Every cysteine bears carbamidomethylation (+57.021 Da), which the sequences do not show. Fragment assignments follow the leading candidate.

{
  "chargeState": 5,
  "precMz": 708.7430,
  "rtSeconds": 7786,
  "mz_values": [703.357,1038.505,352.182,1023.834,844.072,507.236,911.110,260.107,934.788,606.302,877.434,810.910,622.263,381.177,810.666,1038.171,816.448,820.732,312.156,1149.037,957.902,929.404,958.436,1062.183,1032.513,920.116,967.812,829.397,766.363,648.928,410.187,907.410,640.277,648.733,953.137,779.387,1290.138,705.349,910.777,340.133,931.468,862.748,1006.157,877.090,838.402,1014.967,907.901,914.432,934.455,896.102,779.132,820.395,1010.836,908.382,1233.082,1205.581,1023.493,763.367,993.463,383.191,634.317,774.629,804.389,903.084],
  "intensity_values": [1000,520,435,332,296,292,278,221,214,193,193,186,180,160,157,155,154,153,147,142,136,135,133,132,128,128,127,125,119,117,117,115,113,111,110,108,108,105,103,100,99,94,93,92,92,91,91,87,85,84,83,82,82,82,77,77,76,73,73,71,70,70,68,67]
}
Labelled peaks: 507.24 = y4; 606.30 = y5; 703.36 = y6; 352.18 = y6^2; 816.45 = y7; 931.47 = y8; 1032.51 = y9; 929.40 = y16^2; 820.40 = y22^3; 844.07 = y23^3; 877.09 = y24^3; 910.78 = y25^3; 934.46 = y26^3; 1038.17 = y29^3; 260.11 = b2; 640.28 = b6; 340.13 = b3-17; 410.19 = b4-18; 622.26 = b6-18; 312.16 = int PDV; 381.18 = int PAPD; 383.19 = int APDV; 820.73 = y22^3 M+1; 911.11 = y25^3 M+1; 934.79 = y26^3 M+1; 1038.51 = y29^3 M+1
Best candidate: QMPAPDVATVAATSKLTPAVNENYTDIPVSNMR, carrying a calcium ion in place of two protons (+37.947 Da) at an undetermined site
ID confidence: 40%
Not ruled out: something else 60%
Measured neutral mass: 3538.679 Da

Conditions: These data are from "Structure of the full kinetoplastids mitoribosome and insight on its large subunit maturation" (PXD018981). Species in the dataset: Leishmania tarentolae and Trypanosoma cruzi cruzi. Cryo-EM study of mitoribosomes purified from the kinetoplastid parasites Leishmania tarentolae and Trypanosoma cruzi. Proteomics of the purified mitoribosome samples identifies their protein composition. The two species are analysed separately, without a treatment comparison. For digestion, trypsin was used. Spectrometer: Q Exactive.